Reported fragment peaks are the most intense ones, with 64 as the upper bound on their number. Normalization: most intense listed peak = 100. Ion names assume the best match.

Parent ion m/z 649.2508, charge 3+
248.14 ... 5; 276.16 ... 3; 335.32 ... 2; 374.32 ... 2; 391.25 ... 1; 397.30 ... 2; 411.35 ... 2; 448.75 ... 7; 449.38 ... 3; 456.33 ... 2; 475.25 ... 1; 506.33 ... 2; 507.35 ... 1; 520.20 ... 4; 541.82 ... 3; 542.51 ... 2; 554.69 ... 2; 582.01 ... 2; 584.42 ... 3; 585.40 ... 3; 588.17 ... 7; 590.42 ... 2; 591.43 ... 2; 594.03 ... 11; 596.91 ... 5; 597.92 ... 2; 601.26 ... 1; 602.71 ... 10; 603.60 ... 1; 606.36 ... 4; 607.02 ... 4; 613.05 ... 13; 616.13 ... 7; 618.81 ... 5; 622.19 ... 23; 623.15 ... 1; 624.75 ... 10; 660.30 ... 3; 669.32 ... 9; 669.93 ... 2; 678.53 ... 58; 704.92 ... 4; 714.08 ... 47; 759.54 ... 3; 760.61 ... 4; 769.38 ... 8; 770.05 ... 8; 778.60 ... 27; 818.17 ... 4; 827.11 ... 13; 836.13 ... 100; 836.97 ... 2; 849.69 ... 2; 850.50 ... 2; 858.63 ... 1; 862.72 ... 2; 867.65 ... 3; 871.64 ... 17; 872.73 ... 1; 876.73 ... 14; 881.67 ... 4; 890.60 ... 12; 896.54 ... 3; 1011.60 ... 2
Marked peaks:
276.16,b2
448.75,y8++
520.20,b4
541.82,y10++
594.03,b11++
606.36,y11++
669.32,y13-H2O++
678.53,y13++
714.08,y14++
759.54,y7
778.60,y15++
827.11,y16-H2O++
836.13,y16++
871.64,y17++
896.54,y8
1011.60,y9
Interpretation: (+57.02)-M(+15.99)ADEAGSEADHEGTHSTK
How sure: highly likely, 90%
Next best: none in contention
Molecular formula: C75H116N24O35S; Calculated monoisotopic mass: 1944.7756 Da; Precursor error: -23.1 ppm; Protein: Fibrinogen alpha chain (FGA, P02671); Taxon: Homo sapiens; Neutral mass: 1944.731 Da; Order taken from the database: G6-S7, E12-K18

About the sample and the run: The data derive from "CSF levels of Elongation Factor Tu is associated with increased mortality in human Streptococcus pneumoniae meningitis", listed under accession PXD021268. Source organism: Homo sapiens. Recorded for this sample: material: cerebrospinal fluid; clinical group: pneumococcal meningitis; time: hospital admission, before antibiotics. Enzyme used for proteolysis: trypsin. Tandem mass spectra were obtained on LTQ Orbitrap by means of CID fragmentation. Fragments were measured at unit resolution, so match them within 0.5 m/z.